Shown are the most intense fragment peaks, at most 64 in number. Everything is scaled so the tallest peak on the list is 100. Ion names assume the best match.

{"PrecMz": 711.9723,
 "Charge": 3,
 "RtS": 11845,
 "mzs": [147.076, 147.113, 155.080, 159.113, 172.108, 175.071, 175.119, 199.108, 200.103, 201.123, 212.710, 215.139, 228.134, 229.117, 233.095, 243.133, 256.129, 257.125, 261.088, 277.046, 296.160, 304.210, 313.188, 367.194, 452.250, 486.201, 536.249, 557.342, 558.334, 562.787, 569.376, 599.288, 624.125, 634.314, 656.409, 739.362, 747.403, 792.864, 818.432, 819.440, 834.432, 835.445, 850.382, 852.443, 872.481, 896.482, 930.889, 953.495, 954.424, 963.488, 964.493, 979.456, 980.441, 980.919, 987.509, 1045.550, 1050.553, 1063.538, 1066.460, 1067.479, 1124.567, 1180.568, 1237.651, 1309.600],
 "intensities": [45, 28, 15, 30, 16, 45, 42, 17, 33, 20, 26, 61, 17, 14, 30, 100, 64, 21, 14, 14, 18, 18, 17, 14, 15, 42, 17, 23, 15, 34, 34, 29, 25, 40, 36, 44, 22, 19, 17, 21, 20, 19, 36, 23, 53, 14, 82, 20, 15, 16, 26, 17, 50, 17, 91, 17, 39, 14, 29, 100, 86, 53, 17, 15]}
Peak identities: {"175.119": "y1 +R", "569.376": "y5", "656.409": "y6 +S", "872.481": "y8 +SE", "987.509": "y9 +D", "1124.567": "y10 +H", "562.787": "y10(2+)", "1237.651": "y11 +L", "792.864": "y14(2+) +C[Carboxymethyl]DA", "850.382": "y15(2+) +D", "930.889": "y16(2+) +C[Carboxymethyl]", "175.071": "b2 +SS", "256.129": "b3-H2O", "147.076": "a2"}
What it could be:
1) SSVC[Carboxymethyl]DC[Carboxymethyl]DALHDSESPLLAR, 0.99
Mods: carboxymethylation on C4 and carboxymethylation on C6
Molecular formula: C85H136N24O36S2
Error: -1.9 ppm
Intensity explained: 34%
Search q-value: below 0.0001
Source protein: non-specific serine/threonine protein kinase (NUAK1, F7DDD3)
Protein's organism: Callithrix jacchus
Measured neutral mass: 2132.895 Da
Residues the ladder does not order: C6-A8, S12-E13, P15-A18
Apparently also in the isolation window: IEISC[Carboxymethyl]ALATEASR (2+), giving b2 243.133, y6 634.314, y7 747.403, y8 818.432, y9 979.456

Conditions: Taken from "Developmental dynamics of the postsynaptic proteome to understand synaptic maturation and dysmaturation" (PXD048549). Species listed for the study: Callithrix jacchus and Mus musculus. Recorded for this sample: health: normal; time: adult; extract: postsynaptic density fraction. Proteolysis: trypsin. Setup: Q Exactive HF-X, HCD.